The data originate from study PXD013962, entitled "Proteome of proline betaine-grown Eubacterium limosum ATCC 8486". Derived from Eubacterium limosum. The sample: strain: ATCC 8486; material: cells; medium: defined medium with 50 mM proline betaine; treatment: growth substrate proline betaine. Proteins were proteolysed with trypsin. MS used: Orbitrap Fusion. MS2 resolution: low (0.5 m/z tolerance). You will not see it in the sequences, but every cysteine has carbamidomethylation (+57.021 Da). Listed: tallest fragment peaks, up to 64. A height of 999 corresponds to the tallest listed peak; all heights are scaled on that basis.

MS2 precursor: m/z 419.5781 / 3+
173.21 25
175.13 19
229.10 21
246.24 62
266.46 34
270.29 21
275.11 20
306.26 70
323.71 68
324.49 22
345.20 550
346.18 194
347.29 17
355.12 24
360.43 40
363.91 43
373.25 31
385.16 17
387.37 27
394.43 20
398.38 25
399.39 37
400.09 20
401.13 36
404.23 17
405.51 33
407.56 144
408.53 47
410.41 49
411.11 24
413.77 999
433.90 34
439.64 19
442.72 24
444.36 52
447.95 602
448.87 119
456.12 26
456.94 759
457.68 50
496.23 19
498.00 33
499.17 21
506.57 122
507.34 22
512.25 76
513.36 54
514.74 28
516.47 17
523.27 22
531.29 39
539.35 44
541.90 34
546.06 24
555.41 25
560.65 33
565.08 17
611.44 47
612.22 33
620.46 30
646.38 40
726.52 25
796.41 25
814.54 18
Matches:
- IDAVIVDSVVAR, 99%
PTMs: none; Calculated monoisotopic mass: 1255.7136 Da; Error: -0.9 ppm; Bond coverage: 7 of 11; Neutral mass: 1255.712 Da; Order not shown by the fragments: I1-V4, A11-R12
Peaks accounted for: y2 = 246.24 | y3 = 345.20 | y4 = 444.36 | y5 = 531.29 | y6 = 646.38 | b4 = 399.39 | b5 = 512.25 | b6 = 611.44 | b7 = 726.52 | b8++ = 407.56 | b9++ = 456.94 | b10++ = 506.57 | b9-H2O++ = 447.95 | precursor-H2O+++ = 413.77